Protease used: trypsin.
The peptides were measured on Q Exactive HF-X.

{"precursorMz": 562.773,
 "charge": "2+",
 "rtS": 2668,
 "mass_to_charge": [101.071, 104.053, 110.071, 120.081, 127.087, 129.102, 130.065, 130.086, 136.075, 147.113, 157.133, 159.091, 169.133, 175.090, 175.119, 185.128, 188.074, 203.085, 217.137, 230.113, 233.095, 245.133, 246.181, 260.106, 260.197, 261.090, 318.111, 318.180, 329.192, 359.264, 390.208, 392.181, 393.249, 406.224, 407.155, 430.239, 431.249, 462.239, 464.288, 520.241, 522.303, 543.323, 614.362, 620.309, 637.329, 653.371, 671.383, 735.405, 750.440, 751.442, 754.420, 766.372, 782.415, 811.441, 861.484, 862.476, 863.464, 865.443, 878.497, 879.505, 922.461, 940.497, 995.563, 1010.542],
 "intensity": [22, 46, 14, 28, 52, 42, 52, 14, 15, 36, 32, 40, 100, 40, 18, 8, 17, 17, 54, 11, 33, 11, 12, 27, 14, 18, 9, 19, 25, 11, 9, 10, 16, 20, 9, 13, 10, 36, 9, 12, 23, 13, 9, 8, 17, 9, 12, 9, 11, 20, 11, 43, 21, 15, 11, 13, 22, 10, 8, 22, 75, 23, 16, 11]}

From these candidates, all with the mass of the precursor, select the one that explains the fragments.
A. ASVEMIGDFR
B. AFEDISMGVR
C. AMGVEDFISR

C

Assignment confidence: very high
Fragment ions: 175.119: y1 | 522.303: y4 | 637.329: y5 | 766.372: y6 | 865.443: y7 | 922.461: y8 | 203.085: b2 | 260.106: b3 | 620.309: y5-17 | 175.090: a2 | 104.053: immonium M | 120.081: immonium F